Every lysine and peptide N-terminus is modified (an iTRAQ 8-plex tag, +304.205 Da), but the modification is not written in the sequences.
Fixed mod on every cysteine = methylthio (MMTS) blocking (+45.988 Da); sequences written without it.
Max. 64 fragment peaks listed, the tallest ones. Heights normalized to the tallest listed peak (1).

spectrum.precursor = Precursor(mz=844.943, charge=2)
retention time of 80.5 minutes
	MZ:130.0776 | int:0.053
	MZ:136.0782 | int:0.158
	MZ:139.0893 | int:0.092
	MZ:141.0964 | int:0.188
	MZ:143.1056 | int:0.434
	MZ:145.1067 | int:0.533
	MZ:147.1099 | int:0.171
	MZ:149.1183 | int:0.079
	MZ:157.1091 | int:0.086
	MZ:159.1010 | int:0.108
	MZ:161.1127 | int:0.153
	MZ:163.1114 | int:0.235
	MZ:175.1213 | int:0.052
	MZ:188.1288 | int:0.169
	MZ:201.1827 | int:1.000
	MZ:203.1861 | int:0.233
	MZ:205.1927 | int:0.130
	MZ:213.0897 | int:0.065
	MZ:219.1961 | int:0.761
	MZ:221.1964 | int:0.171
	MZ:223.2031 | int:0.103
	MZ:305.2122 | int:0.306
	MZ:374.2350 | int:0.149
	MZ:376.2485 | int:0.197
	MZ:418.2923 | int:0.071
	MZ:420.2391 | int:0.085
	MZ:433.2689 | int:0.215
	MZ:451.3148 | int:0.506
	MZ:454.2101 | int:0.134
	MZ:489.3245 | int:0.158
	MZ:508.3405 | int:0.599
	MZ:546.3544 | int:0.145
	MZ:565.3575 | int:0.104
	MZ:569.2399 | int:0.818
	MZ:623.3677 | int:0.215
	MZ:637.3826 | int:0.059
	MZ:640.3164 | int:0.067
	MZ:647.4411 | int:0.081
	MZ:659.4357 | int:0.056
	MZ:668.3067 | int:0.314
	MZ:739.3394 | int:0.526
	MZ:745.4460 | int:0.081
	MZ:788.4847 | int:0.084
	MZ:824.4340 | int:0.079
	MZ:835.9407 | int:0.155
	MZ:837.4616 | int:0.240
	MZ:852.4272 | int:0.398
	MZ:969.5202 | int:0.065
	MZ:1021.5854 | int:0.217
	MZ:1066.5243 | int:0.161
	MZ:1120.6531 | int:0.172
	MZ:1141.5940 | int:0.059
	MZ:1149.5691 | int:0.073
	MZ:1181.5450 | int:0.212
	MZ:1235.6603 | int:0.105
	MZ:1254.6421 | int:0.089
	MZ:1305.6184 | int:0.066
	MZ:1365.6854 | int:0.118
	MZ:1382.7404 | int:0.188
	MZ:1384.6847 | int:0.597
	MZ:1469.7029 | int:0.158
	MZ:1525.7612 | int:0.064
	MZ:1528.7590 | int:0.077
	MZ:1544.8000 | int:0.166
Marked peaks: 451.3148 = y1+ +K; 508.3405 = y2+ +G; 623.3677 = y3+ +D; 837.4616 = y5+ +VD; 1021.5854 = y7+ +AI; 1120.6531 = y8+ +V; 454.2101 = b1+ +C; 569.2399 = b2+ +D; 668.3067 = b3+ +V; 739.3394 = b4+ +A; 852.4272 = b5+ +I; 1066.5243 = b7+ +VD; 1181.5450 = b8+ +D; 640.3164 = a3+; 824.4340 = a5+; 835.9407 = p-H2O++; 305.2122 = cleaved tag
ID: CDVAIVDDGK (prob. 99%)
Modifications: only the fixed ones
Formula: C57[13C]14H121N17[15N]2O23S2
Monoisotopic mass: 1687.8735 Da
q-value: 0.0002
Order not shown by the fragments: V6-D7

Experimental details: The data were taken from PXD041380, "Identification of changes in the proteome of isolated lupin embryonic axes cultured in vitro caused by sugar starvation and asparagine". Species listed for the study: Lupinus albus and Lupinus mutabilis. Protease: trypsin. Instrument = Q Exactive.